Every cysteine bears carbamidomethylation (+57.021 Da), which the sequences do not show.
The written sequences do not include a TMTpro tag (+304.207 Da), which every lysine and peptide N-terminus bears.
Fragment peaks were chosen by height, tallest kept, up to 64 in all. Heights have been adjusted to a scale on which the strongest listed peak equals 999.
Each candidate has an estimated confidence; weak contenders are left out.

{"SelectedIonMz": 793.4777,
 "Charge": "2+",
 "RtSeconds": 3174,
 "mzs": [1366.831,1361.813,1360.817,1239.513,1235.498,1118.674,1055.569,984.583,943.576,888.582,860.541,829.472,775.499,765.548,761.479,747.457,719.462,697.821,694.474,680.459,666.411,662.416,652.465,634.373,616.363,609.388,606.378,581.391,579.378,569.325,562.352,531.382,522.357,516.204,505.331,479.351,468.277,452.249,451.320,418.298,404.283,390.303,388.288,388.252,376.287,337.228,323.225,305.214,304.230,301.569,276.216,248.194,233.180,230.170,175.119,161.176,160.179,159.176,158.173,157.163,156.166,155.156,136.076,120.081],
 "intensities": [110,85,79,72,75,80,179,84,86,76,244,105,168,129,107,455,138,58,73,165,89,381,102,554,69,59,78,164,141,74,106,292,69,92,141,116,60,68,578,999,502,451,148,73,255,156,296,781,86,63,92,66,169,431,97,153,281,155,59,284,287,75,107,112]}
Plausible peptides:
1. VTEIIM[Oxidation]QK 99%
Calculated mass: 1584.9406 Da | Precursor error: +0.1 ppm | Explained intensity: 42% | Bonds covered: 7 of 7 | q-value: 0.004 | Neutral mass: 1584.941 Da | Residues whose order the peaks leave open: none
Matched peaks: 305.214 [cleaved tag] | 451.320 [y1] | 634.373 [b3] | 404.283 [b1] | 747.457 [b4] | 662.416 [y3-CH4SO] | 376.287 [a1] | 860.541 [b5] | 775.499 [y4-CH4SO] | 579.378 [y2] | 505.331 [b2] | 719.462 [a4] | 761.479 [p-CH4SO(2+)] | 562.352 [y2-NH3] | 943.576 [b6-CH4SO] | 1118.674 [y7-CH4SO] | 606.378 [a3] | 888.582 [y5-CH4SO] | 616.363 [b3-H2O] | 468.277 [y5-NH3(2+)]

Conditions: Biological source: Rattus norvegicus. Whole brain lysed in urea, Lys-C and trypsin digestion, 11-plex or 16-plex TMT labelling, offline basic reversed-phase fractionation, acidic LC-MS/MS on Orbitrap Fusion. Recorded for this sample: material: whole brain. The proteins were cleaved with trypsin. These are HCD spectra acquired on Orbitrap Fusion.